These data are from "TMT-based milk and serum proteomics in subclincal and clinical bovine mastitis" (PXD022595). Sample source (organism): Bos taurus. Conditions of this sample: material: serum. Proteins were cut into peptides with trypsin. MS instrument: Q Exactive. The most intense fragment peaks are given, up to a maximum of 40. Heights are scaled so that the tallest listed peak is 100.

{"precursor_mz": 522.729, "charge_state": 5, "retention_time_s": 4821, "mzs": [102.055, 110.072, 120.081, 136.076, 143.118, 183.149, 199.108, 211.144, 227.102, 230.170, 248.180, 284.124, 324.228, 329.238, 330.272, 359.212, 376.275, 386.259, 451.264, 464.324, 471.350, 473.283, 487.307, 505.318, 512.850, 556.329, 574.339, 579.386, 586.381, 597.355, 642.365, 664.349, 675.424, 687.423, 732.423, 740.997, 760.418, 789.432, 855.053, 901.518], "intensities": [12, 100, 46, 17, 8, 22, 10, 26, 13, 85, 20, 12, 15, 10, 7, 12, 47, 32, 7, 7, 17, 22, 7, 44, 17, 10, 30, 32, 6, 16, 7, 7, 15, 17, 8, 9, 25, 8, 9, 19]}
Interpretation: K(+229.16)DTIIK(+229.16)PLLVEPEGLEK(+229.16)
Confidence in the match: likely, 80%
Also possible: (+229.16)-KDTIIK(+229.16)PLLVEPEGLEK(+229.16) [long shot, 20%]
These differ only in where the modification sits.
Species: Bos taurus
Fragment matches for the leading candidate: 376.275 is y1, 505.318 is y2, 675.424 is y4, 901.518 is y6, 451.264 is y6^2, 574.339 is b3, 687.423 is b4, 579.386 is b6^2, 740.997 is b9^2, 855.053 is b11^2, 487.307 is y2-H2O, 556.329 is b3-H2O, 330.272 is a1, 284.124 is internal PEG, 324.228 is internal PLL, 102.055 is E immonium, 230.170 is intact tag